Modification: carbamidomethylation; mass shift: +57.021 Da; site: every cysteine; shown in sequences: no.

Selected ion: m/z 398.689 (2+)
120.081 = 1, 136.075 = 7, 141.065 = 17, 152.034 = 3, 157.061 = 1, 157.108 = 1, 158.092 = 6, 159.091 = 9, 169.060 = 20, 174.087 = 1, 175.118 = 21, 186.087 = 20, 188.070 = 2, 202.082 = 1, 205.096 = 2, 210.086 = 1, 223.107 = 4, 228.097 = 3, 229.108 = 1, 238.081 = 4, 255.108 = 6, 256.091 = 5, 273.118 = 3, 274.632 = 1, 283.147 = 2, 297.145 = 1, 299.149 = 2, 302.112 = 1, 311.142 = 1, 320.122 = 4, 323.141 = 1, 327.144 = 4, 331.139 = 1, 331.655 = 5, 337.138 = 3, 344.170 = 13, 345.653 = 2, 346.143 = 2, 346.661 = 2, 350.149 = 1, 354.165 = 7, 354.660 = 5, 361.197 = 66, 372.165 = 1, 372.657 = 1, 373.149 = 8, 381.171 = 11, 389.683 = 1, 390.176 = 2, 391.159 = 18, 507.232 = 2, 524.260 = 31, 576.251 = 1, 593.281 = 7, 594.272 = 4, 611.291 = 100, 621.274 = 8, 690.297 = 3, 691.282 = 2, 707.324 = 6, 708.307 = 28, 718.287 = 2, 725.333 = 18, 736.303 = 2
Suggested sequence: ANSYWR
Confidence in the match: 0.99
Monoisotopic mass: 795.3664 Da; Matched intensity: 75%; Taxon: Homo sapiens; Stretches of unproven order: none
Annotated peaks:
* 611.29 = y4
* 361.20 = y2
* 524.26 = y3
* 708.31 = y5-17
* 175.12 = y1
* 186.09 = b2
* 169.06 = b2-17
* 725.33 = y5
* 344.17 = y2-17
* 159.09 = imm. W
* 354.17 = y5-18^2+
* 136.08 = imm. Y
* 593.28 = y4-18
* 158.09 = a2
* 255.11 = b3-18
* 707.32 = y5-18
* 354.66 = y5-17^2+
* 256.09 = b3-17
* 273.12 = b3
* 507.23 = y3-17
* 390.18 = precursor-17^2+
* 389.68 = precursor-18^2+
* 350.15 = int YW
* 202.08 = int NS
* 174.09 = int NS-28
* 297.15 = y4-18^2+
* 157.11 = y1-18

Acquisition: Sampled organism(s): Homo sapiens. Fragmentation was carried out by HCD.